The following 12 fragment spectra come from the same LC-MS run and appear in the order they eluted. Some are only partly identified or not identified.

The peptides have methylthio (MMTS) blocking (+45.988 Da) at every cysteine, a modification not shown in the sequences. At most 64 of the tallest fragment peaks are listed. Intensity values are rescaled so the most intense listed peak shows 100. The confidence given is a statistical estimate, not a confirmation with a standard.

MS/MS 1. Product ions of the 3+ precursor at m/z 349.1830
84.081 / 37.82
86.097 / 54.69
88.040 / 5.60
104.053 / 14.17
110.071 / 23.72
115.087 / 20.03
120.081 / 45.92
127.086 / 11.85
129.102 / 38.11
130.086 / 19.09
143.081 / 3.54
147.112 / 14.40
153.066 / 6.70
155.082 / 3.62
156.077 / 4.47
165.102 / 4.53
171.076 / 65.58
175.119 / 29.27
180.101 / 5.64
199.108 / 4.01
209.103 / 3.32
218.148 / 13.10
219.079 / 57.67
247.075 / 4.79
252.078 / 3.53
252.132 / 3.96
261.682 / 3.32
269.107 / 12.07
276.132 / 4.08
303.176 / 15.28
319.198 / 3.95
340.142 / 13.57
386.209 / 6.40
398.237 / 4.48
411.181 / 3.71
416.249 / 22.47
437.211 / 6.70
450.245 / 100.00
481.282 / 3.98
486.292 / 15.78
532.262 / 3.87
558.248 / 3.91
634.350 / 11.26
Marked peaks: Imm-K-NH3 at 84.081 | Imm-M at 104.053 | Imm-H at 110.071 | a2 at 115.087 | Imm-F at 120.081 | y1-H2O at 129.102 | y1-NH3 at 130.086 | b2 at 143.081 | y1 at 147.112 | y2 at 218.148 | y3 at 319.198 | internal AMH at 340.142 | y7++ at 386.209 | y4-H2O at 398.237 | b4 at 411.181 | y4 at 416.249 | y6 at 634.350
Proposed sequence: AAMHAFPTAK at M+1 - 0.99

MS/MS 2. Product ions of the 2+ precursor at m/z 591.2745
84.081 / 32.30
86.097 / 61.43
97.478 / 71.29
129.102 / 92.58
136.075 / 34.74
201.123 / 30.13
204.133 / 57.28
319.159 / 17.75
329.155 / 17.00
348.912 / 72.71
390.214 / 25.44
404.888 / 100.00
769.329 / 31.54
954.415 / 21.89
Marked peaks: Imm-K-NH3 at 84.081 | y1-H2O at 129.102 | y2 at 204.133 | y3 at 319.159
Proposed sequence: KTTQNSSDDGK at M+1 - 0.60

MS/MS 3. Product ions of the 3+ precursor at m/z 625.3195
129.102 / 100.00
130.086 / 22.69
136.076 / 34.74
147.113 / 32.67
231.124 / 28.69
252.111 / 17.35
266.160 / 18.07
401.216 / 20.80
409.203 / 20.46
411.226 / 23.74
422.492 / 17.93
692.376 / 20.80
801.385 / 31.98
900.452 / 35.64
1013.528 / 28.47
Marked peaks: y1-H2O at 129.102 | y1-NH3 at 130.086 | Imm-Y at 136.076 | y1 at 147.113 | internal HN at 252.111 | b2 at 266.160 | y3 at 411.226 | y6 at 801.385 | y7 at 900.452 | y8 at 1013.528
Proposed sequence: KHNNQHTIVNFETYK at M+1 - 0.90

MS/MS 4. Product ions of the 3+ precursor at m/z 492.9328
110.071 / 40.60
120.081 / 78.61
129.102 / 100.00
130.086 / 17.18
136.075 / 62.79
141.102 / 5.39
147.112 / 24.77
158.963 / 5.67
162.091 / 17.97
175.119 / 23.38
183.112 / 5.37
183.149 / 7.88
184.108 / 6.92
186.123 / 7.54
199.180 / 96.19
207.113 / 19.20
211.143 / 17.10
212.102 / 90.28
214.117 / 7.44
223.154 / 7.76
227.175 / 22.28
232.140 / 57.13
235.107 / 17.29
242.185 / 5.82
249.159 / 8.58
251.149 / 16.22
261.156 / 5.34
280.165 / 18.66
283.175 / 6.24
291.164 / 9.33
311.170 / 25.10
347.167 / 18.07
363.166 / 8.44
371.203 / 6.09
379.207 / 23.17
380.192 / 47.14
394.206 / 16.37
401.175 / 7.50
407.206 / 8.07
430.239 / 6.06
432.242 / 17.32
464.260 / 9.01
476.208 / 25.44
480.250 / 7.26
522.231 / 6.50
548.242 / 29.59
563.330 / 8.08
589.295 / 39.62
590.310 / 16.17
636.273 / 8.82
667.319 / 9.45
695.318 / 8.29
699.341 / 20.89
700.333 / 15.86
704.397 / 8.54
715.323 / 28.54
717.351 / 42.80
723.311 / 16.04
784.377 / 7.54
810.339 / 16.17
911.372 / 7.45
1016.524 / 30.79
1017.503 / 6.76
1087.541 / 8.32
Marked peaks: y1 at 175.119 | b2 at 242.185 | y3 at 407.206 | y4 at 522.231 | y5 at 636.273 | y6 at 723.311 | y7 at 810.339
Proposed sequence: IKPLLTSSNDMTR at M+1 - 0.90

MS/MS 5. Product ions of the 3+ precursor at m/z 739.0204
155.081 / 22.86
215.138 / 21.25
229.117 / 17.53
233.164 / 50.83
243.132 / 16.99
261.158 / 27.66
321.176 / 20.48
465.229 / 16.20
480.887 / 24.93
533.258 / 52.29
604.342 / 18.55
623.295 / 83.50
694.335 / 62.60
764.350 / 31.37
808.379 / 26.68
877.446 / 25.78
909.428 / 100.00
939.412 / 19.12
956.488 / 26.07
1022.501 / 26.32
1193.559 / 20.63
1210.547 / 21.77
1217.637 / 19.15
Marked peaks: internal LT at 215.138 | internal LD at 229.117 | y3 at 321.176 | y5 at 465.229 | y7 at 623.295 | y8 at 694.335 | b7 at 764.350 | y9 at 808.379 | b8 at 877.446 | y10 at 909.428 | b19-NH3++ at 939.412 | y11 at 1022.501 | b11 at 1193.559
Proposed sequence: KNN[+0.9840]GSYVLDNSLTNAGTGSSSK - 0.70; KN[+0.9840]NGSYVLDNSLTNAGTGSSSK - 0.15

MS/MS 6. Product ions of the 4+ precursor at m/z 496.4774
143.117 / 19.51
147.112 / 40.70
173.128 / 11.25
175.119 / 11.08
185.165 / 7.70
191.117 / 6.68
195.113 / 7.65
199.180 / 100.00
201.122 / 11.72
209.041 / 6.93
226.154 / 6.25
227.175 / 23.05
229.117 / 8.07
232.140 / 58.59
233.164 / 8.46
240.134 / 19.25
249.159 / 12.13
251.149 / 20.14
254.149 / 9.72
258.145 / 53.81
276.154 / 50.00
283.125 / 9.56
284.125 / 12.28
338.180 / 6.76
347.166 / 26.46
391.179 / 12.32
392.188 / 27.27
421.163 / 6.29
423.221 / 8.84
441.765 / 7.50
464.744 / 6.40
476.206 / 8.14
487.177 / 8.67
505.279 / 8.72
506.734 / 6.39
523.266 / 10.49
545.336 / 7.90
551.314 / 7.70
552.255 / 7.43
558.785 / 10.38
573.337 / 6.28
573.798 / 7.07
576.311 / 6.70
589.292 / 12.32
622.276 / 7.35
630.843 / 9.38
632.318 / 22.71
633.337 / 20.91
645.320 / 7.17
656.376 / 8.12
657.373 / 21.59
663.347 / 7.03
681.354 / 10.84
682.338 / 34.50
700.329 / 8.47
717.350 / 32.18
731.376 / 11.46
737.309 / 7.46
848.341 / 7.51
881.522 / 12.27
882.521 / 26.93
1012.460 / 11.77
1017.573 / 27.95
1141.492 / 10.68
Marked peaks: y1 at 147.112 | a2 at 209.041 | y2-H2O at 258.145 | y2 at 276.154 | internal SIH at 338.180 | y3 at 391.179 | b4 at 487.177 | y8++ at 506.734 | y5 at 682.338 | y8 at 1012.460 | y9 at 1141.492
Proposed sequence: CSIHLAGLEDSQYKDEK at M+1 - 0.80

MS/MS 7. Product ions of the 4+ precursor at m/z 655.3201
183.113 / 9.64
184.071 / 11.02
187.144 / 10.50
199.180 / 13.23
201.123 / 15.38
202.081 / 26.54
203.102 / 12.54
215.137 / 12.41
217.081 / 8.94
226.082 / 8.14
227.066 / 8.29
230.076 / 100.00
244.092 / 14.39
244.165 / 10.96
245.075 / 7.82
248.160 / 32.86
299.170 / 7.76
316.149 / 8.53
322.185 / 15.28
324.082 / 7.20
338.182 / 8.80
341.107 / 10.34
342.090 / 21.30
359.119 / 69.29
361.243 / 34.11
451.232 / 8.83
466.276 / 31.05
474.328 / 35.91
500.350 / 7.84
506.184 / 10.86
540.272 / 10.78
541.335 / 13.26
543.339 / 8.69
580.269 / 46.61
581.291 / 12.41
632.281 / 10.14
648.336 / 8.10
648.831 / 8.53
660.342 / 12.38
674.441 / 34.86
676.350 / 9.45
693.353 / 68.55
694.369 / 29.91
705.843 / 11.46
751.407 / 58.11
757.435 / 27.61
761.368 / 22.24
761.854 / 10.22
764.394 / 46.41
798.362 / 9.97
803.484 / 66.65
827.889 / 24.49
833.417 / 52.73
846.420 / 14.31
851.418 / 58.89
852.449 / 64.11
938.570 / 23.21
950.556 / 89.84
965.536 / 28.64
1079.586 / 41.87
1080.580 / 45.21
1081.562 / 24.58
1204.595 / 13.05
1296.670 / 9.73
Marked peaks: internal SLD at 316.149 | b3 at 322.185 | y2 at 338.182 | internal Q[+0.9840]DN at 359.119 | b4 at 451.232 | y3 at 466.276 | b10++ at 540.272 | b5 at 580.269 | y11++ at 648.336 | b6 at 693.353 | y12++ at 705.843 | y6 at 751.407 | y13-H2O++ at 761.368 | y13-NH3++ at 761.854 | b7 at 764.394 | y14++ at 827.889 | b8-H2O at 833.417 | b8 at 851.418 | y7 at 852.449 | y8 at 965.536 | y9 at 1080.580
Proposed sequence: ALHEELASLDQ[+0.9840]DNTDLTGLDKYR - 0.25; ALHEELASLDQDN[+0.9840]TDLTGLDKYR - 0.10

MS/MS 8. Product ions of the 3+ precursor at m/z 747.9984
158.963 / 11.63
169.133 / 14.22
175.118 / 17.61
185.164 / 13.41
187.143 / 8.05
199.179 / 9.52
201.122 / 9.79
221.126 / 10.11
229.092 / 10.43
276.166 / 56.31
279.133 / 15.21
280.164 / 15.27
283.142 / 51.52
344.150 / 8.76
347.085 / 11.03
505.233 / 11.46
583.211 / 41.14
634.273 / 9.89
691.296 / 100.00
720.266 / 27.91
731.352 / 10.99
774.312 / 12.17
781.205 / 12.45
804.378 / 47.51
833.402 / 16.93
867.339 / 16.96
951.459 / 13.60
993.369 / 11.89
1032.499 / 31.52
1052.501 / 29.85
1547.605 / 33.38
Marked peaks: y1 at 175.118 | a2 at 185.164 | internal VT at 201.122 | y2 at 276.166 | y4 at 505.233 | y5 at 634.273 | y6 at 691.296 | y7 at 804.378 | y8 at 951.459 | b9 at 993.369 | y9 at 1052.501
Proposed sequence: VLDEGCSNEPVTFLGENDTR at M+1 - 0.90

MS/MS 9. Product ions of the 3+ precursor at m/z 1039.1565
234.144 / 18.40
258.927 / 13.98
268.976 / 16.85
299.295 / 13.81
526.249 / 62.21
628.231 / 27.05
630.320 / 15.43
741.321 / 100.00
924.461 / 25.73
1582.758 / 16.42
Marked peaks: y2 at 234.144 | y4 at 526.249 | b5 at 628.231 | internal PGTFNI at 630.320 | b6 at 741.321 | y8 at 924.461 | y14 at 1582.758
Proposed sequence: DHPDYIPGTFNIYSSQNLEN[+0.9840]GIIYESK - 0.60

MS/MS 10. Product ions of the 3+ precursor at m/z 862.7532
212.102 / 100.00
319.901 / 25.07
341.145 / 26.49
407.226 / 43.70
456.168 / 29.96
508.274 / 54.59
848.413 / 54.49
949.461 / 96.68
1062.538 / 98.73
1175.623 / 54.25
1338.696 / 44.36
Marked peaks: b2 at 212.102 | b3 at 341.145 | y3 at 407.226 | b4 at 456.168 | y4 at 508.274 | y8 at 848.413 | y9 at 949.461 | y10 at 1062.538 | y11 at 1175.623 | y12 at 1338.696
Proposed sequence: PNEDNILEWHYIITGPADTPYK - 0.90

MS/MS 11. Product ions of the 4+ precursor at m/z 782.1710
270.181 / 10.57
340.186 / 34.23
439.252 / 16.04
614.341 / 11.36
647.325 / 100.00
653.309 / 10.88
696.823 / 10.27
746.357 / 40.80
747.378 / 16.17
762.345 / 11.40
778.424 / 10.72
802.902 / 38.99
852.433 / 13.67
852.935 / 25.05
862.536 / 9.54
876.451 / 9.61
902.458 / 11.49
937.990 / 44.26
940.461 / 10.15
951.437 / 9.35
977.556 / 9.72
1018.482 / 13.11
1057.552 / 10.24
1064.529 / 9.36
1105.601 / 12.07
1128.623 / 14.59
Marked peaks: internal GLV at 270.181 | internal PLE at 340.186 | internal PILD at 439.252 | y5 at 647.325 | y11++ at 653.309 | y12++ at 696.823 | y13++ at 746.357 | y6 at 762.345 | y14++ at 802.902 | y15++ at 852.433 | y15++ M+1 at 852.935 | b8 at 862.536 | b9 at 977.556 | y8 at 1018.482 | b10 at 1105.601
Proposed sequence: AKPLEPILDQFGLVLVSASEQKDPW[+3.9949]QGR - 0.35

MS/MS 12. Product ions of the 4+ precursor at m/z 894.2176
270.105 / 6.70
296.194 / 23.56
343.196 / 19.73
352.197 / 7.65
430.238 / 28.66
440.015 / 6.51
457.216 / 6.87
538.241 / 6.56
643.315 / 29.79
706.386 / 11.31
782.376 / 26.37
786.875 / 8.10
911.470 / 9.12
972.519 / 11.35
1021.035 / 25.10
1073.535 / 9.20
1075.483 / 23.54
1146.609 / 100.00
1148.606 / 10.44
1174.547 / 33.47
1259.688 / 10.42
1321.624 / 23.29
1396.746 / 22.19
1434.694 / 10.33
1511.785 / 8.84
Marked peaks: internal PGD at 270.105 | internal VPV at 296.194 | b3 at 352.197 | y4 at 430.238 | b9++ at 538.241 | b5 at 643.315 | y6 at 706.386 | y17++ at 972.519 | y18++ at 1021.035 | b9 at 1075.483 | y10 at 1146.609 | b10 at 1174.547 | y11 at 1259.688 | b11 at 1321.624 | y12 at 1396.746 | b12 at 1434.694 | y13 at 1511.785
Proposed sequence: THLYQPGDYVFLVPVVFSN[+0.9840]HIPETIYLPSAR - 0.85

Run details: Sample from Saccharomyces cerevisiae. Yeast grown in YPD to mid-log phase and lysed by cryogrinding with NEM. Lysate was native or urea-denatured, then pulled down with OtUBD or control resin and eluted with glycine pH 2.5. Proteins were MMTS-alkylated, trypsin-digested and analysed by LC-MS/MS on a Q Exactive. Experimental condition: material: whole cell lysate, affinity pulldown eluate; medium: YPD; time: mid-exponential phase. Peptides were produced with trypsin as the protease. Source instrument: Q Exactive.